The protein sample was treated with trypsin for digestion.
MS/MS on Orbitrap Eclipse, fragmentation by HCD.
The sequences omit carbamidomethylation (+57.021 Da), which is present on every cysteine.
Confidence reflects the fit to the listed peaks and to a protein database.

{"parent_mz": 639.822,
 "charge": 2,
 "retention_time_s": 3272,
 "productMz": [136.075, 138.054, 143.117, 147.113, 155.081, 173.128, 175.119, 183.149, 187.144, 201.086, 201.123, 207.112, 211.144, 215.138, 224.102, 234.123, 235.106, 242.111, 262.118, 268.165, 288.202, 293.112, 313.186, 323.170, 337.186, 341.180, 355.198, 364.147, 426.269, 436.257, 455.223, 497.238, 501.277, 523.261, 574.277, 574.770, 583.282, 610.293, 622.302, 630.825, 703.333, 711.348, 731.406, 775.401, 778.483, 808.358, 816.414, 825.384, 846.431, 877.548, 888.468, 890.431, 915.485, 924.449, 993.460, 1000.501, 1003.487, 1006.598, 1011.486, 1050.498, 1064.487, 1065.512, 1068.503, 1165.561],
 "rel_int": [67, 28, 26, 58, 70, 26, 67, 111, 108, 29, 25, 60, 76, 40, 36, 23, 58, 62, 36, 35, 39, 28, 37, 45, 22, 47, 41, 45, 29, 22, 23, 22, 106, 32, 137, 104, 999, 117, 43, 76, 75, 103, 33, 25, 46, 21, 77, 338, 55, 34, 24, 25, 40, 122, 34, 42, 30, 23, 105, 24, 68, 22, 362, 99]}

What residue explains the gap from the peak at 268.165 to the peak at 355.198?
A difference of 87.033 is observed; it matches serine (S), residue mass 87.032.

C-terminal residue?
That is arginine (R).

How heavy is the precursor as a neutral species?
M = (m/z − 1.00728) × 2 = 1277.629 Da.

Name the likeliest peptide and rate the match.
LPGSVNTSFNSR
Conf.: high

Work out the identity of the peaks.
155.081 int PG, 175.119 y1, 183.149 a2, 207.112 int SF-CO, 211.144 b2, 224.102 int PGS-H2O, 234.123 int FN-CO, 235.106 int SF, 242.111 int PGS, 262.118 int FN, 268.165 b3, 337.186 b4-H2O, 341.180 int PGSV, 355.198 b4, 436.257 b5-H2O, 455.223 int PGSVN, 497.238 y9-H2O++, 523.261 y4, 574.277 y11-H2O++, 574.770 y11-NH3++, 583.282 y11++, 610.293 y5, 630.825 p-H2O++, 808.358 y7-NH3, 825.384 y7, 924.449 y8, 1011.486 y9, 1050.498 y10-H2O, 1068.503 y10, 1165.561 y11

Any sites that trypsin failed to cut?
None present.

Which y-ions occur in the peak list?
y1, y4, y5, y7, y8, y9, y10 and y11.

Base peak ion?
m/z 583.282 is due to y11++, that is, the last 11 residues (PGSVNTSFNSR), charge 2+.